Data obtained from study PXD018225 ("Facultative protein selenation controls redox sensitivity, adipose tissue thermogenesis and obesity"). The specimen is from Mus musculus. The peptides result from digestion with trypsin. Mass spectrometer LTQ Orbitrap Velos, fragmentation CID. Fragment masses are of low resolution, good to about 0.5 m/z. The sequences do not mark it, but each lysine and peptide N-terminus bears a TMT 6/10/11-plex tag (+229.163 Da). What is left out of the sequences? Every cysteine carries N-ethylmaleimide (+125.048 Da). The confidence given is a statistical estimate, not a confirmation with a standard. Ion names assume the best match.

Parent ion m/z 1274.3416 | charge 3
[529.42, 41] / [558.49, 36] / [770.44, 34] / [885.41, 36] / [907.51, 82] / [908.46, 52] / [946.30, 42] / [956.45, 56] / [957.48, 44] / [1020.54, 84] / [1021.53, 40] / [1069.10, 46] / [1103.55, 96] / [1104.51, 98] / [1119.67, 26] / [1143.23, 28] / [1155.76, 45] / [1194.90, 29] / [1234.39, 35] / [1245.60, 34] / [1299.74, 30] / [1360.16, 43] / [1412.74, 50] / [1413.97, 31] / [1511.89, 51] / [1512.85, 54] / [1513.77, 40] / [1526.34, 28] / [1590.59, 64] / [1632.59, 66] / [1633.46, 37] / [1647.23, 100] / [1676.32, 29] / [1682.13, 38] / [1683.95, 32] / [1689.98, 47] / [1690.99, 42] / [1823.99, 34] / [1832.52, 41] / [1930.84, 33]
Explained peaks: 529.42 -> y5, 770.44 -> y7, 885.41 -> b6, 907.51 -> y8, 908.46 -> y8 isotope, 946.30 -> y18++, 956.45 -> b7, 1020.54 -> y9, 1021.53 -> y9 isotope, 1069.10 -> y20++, 1103.55 -> b8, 1119.67 -> y10, 1194.90 -> b21++, 1299.74 -> b10, 1412.74 -> b11, 1511.89 -> b12, 1512.85 -> b12 isotope, 1683.95 -> b14, 1689.98 -> y16 or b30++
Candidate: QLSPTEAFPVLVGDMDNSGSLNAQVIHQLSPGLR at M+1 - 25%; QLSPTEAFPVLVGDMDNSGSLNAQ[Deamidated]VIHQLSPGLR - 20%; QLSPTEAFPVLVGDMDNSGSLN[Deamidated]AQVIHQLSPGLR - 20%; QLSPTEAFPVLVGDMDN[Deamidated]SGSLNAQVIHQLSPGLR - 15%; something else - 20%
Observed mass: 3820.003 Da (M+1 peak)